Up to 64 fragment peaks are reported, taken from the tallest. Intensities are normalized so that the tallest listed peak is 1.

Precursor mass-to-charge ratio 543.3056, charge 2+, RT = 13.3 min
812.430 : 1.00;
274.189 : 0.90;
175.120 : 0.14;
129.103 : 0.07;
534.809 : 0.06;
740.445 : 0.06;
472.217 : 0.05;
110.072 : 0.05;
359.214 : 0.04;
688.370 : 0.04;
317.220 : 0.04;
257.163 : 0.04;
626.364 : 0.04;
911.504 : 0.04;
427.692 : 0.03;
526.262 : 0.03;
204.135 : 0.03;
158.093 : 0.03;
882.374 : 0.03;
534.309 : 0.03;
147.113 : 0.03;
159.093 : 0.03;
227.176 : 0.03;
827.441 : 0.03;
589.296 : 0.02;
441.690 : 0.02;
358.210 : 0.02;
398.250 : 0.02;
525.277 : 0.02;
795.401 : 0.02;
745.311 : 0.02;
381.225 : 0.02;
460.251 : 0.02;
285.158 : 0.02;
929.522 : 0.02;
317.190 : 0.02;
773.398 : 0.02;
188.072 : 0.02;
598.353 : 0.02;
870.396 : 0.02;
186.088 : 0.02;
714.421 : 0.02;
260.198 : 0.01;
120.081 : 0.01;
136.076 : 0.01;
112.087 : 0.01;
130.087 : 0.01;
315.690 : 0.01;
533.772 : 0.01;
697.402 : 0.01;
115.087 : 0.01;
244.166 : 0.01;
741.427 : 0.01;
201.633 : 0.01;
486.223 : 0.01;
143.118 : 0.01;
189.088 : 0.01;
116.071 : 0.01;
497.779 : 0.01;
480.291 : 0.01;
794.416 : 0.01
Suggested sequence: AGIRVEADVR
Confidence in the match: 0.90
Formula: C45H80N16O15
Precursor mass error: -2.1 ppm
Share of listed intensity explained: 71%
Backbone bonds with an ion: 6 of 9
Protein match: Threonine--tRNA ligase (thrS, Q728R5)
Residues: 563-572
Organism: Nitratidesulfovibrio vulgaris
Annotated peaks:
mz,ion
112.087,imm R-NH3
158.093,y1-NH3
175.120,y1
257.163,y2-NH3
274.189,y2
381.225,b4-NH3
398.250,b4
460.251,y4
480.291,b5-NH3
534.309,parent-H2O++
589.296,y5
626.364,b6
688.370,y6
697.402,b7
794.416,b8-H2O
795.401,b8-NH3
812.430,b8
827.441,y7-NH3
911.504,b9

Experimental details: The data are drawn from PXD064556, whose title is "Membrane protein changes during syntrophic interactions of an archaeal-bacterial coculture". Organisms in this study: Nitratidesulfovibrio vulgaris str. Hildenborough and Methanococcus maripaludis S2. The sample: material: whole cells; medium: CCMA medium, anaerobic, 37 °C; time: stationary phase. The digesting enzyme was trypsin. The fragmentation method was HCD, and the measurements were made on Orbitrap Exploris 480.